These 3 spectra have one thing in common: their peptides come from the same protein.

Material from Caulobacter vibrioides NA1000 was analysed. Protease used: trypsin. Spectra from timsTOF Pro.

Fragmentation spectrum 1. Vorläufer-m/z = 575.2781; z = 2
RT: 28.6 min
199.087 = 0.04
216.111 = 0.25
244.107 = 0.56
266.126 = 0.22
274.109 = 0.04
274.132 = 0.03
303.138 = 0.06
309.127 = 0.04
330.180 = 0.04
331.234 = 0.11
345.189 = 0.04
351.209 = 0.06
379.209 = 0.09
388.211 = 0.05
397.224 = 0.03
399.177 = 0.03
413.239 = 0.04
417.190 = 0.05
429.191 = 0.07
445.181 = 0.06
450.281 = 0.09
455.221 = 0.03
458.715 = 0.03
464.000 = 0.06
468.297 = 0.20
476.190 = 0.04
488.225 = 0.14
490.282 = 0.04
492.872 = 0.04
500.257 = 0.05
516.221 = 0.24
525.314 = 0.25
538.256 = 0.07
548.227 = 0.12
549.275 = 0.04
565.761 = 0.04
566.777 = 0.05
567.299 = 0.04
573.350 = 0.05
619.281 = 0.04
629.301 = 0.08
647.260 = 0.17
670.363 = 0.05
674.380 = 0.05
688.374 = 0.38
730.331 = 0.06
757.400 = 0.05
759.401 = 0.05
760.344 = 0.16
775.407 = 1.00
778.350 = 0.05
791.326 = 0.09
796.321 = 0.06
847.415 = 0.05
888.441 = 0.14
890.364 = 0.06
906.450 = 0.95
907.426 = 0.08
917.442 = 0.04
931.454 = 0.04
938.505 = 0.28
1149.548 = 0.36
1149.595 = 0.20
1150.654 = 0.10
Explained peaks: 216.111 a2 | 244.107 b2 | 266.126 GHA internal | 331.234 y3 | 379.209 y7-H2O++ | 388.211 y7++ | 429.191 YGHA internal | 445.181 SYGH internal | 450.281 y4-H2O | 468.297 y4 | 525.314 y5 | 538.256 y9-NH3++ | 566.777 prec-NH3++ | 688.374 y6 | 757.400 y7-H2O | 775.407 y7 | 888.441 y8-H2O | 890.364 b8 | 906.450 y8 | 1149.548 prec
Potential peptides:
#1 GWMSYGHALK | very strong

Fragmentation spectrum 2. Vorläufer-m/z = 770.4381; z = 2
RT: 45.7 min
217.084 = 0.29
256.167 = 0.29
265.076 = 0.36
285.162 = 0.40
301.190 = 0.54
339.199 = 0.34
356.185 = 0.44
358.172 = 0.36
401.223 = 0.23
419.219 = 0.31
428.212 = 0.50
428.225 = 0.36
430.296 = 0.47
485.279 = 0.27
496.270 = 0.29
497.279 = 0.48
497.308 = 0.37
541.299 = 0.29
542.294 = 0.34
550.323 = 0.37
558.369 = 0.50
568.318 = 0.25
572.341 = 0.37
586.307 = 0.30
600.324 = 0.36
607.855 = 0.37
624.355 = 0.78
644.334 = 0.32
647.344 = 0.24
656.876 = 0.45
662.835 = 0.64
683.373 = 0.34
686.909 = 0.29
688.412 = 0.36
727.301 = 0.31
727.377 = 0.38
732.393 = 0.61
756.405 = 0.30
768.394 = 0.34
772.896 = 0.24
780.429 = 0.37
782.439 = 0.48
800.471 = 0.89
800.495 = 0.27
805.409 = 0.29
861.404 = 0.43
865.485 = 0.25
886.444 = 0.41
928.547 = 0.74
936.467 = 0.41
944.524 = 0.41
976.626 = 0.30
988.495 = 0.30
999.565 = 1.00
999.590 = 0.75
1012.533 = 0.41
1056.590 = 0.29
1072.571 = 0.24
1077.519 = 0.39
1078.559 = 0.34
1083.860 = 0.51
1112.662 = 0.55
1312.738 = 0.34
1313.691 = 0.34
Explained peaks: 428.212 b4 | 430.296 y4 | 541.299 b5 | 558.369 y5 | 656.876 y12++ | 800.495 y7 | 928.547 y8 | 999.590 y9 | 1112.662 y10 | 1312.738 y12
Potential peptides:
#1 NLEALAQIEQLVAK | very strong

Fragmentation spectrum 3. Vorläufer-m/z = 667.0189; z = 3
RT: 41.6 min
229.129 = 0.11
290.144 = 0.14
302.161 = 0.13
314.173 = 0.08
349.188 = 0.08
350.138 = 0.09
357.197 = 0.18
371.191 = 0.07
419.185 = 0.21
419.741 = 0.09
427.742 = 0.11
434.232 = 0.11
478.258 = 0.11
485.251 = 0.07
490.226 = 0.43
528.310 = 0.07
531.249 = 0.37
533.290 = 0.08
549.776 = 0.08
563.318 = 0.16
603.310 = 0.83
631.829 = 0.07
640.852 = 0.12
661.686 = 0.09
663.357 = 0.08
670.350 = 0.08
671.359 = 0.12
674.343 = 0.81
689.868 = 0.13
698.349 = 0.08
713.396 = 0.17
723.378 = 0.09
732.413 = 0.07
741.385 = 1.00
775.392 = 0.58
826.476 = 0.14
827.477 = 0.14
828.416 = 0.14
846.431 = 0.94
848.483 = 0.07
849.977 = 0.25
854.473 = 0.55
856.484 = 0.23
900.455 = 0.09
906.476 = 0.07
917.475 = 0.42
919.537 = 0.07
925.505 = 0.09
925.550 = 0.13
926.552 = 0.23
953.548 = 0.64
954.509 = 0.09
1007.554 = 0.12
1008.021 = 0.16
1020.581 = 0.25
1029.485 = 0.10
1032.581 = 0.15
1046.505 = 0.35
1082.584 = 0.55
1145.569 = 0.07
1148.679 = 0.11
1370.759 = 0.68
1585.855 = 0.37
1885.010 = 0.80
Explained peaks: 290.144 y2 | 302.161 y5++ | 314.173 LAE internal | 371.191 b7++ | 419.185 y3 | 427.742 b8++ | 490.226 y4 | 531.249 b5 | 533.290 b10-NH3++ | 603.310 y5 | 663.357 b13++ | 674.343 y6 | 689.868 b14-H2O++ | 713.396 a7 | 723.378 b7-H2O | 741.385 b7 | 775.392 y7 | 826.476 a8 | 827.477 a8 iso1 | 828.416 y8-H2O | 846.431 y8 | 854.473 b8 | 900.455 y9-NH3 | 917.475 y9 | 925.550 a9 | 953.548 b9 | 1029.485 y10-NH3 | 1046.505 y10 | 1082.584 b10 | 1145.569 y11
Potential peptides:
#1 ASTRDPLLVEAATALAEDR | very strong

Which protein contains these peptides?
Tetratricopeptide repeat family protein (CCNA_03228, A0A0H3CBU7).

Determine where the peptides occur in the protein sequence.
ASTRDPLLVEAATALAEDR (142-160), NLEALAQIEQLVAK (229-242), GWMSYGHALK (283-292).

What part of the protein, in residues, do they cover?
Of the 673 residues in the protein, the peptides cover 43, or 6%.